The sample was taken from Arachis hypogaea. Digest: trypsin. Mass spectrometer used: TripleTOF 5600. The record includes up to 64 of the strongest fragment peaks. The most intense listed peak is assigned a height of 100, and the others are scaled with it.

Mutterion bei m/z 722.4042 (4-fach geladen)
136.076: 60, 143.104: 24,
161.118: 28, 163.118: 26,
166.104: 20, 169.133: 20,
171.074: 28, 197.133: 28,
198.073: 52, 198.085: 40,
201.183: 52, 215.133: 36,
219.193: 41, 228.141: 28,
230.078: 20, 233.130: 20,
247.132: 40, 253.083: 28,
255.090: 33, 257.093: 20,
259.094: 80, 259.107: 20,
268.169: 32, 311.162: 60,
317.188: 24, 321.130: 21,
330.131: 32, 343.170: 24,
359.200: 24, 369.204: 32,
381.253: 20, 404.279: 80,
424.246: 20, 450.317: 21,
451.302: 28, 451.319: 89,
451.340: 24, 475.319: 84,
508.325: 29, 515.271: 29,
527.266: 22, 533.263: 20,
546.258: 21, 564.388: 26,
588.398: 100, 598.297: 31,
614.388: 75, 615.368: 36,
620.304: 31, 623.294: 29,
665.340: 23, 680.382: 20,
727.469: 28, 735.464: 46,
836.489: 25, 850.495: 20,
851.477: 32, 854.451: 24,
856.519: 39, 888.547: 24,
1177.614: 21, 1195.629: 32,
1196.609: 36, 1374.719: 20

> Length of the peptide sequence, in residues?
Peptide length = 21 residues.

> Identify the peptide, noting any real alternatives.
[+304.2054]-VALFDSSGNPVAILNDIEIYK[+304.2054]
Conf.: 0.99

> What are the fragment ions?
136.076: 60 [imm Y], 143.104: 24 [none],
161.118: 28 [none], 163.118: 26 [none],
166.104: 20 [none], 169.133: 20 [none],
171.074: 28 [none], 197.133: 28 [none],
198.073: 52 [none], 198.085: 40 [none],
201.183: 52 [none], 215.133: 36 [none],
219.193: 41 [none], 228.141: 28 [none],
230.078: 20 [none], 233.130: 20 [none],
247.132: 40 [none], 253.083: 28 [none],
255.090: 33 [none], 257.093: 20 [none],
259.094: 80 [none], 259.107: 20 [none],
268.169: 32 [none], 311.162: 60 [none],
317.188: 24 [none], 321.130: 21 [none],
330.131: 32 [none], 343.170: 24 [none],
359.200: 24 [none], 369.204: 32 [none],
381.253: 20 [none], 404.279: 80 [b1],
424.246: 20 [none], 450.317: 21 [none],
451.302: 28 [none], 451.319: 89 [y1],
451.340: 24 [none], 475.319: 84 [b2],
508.325: 29 [none], 515.271: 29 [none],
527.266: 22 [none], 533.263: 20 [none],
546.258: 21 [none], 564.388: 26 [none],
588.398: 100 [b3], 598.297: 31 [none],
614.388: 75 [y2], 615.368: 36 [none],
620.304: 31 [none], 623.294: 29 [none],
665.340: 23 [none], 680.382: 20 [none],
727.469: 28 [y3], 735.464: 46 [b4],
836.489: 25 [none], 850.495: 20 [b5],
851.477: 32 [none], 854.451: 24 [none],
856.519: 39 [y4], 888.547: 24 [none],
1177.614: 21 [b9-H2O], 1195.629: 32 [b9],
1196.609: 36 [none], 1374.719: 20 [b11-NH3]